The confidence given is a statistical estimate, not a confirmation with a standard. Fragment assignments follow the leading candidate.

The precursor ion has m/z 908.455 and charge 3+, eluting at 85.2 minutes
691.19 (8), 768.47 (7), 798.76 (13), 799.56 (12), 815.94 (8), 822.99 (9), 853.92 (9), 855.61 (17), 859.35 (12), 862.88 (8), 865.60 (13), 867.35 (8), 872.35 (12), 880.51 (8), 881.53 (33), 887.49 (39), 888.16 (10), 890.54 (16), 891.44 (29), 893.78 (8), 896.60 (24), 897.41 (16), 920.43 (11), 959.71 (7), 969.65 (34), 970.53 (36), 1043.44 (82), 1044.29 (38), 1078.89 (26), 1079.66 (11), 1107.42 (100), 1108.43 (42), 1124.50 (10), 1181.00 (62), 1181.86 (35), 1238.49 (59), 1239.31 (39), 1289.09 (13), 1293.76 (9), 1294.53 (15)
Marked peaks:
* 691.19 = y13(2+)
* 768.47 = b7-18
* 798.76 = y15(2+) or y7
* 855.61 = y16(2+)
* 867.35 = b8-18
* 920.43 = y17(2+)
* 969.65 = y18(2+)
* 1043.44 = y19(2+)
* 1078.89 = y20(2+)
* 1107.42 = y21(2+)
* 1181.00 = y22(2+)
* 1238.49 = y23(2+)
* 1289.09 = b24(2+) or y24(2+)
Suggested sequence: M(ox)TDFGAFVELESGIDALLHVSQISK
Match confidence: 0.90
Elemental formula: C121H191N29O40S | Explained intensity: 46% | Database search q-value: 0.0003 | Protein's organism: Butyrivibrio fibrisolvens | Residues whose order the peaks leave open: M1-T2, L10-S12, G13-K25

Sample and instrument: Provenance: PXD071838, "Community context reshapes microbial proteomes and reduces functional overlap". Seven gut bacterial species were grown in YCFA medium with wheat straw fiber or fructose as single cultures, pairwise cultures and four-member consortia to test how community partners reshape each species' proteome. Cell pellets and culture supernatants were profiled by GeLC-MS/MS or fractionated shotgun proteomics. The digest was prepared with trypsin. Note that fragmentation was by CID. The fragment scans are low resolution (about ±0.5 m/z).